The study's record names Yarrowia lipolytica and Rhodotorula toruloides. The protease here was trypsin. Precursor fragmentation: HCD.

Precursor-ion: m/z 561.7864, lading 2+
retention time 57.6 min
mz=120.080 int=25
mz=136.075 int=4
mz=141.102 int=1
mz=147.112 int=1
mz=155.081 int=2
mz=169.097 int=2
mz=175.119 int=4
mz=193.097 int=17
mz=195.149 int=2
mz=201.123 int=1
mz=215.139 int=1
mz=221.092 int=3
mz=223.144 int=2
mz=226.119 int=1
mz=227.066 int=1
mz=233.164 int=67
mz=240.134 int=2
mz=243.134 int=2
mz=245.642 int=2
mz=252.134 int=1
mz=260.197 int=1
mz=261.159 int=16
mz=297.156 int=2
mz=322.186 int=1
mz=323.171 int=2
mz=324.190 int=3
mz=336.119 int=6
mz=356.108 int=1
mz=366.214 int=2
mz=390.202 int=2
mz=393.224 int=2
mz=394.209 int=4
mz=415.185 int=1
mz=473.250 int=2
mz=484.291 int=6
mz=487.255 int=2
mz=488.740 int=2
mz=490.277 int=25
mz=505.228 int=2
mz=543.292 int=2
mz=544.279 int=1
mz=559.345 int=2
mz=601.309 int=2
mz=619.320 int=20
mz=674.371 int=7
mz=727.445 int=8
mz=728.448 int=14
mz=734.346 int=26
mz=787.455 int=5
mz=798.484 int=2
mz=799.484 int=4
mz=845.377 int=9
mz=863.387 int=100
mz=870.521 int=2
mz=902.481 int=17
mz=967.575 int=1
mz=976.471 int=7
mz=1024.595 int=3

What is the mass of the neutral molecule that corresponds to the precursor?
1121.558 Da, found by subtracting 1.00728 from the m/z and multiplying the difference by 2.

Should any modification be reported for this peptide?
No, there is none to report.

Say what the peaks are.
147.11: y1+ +K, 260.20: y2+ +L, 559.35: y5+ +AEV, 674.37: y6+ +D, 787.46: y7+ +L, 902.48: y8+ +D, 221.09: b2+ +GY, 336.12: b3+ +D, 193.10: a2+, 415.19: internal DLDA, 136.08: imm. Y

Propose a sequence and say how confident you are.
GYDLDAEVLK
How sure: almost certain
Alternatives: none close

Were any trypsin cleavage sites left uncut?
Zero.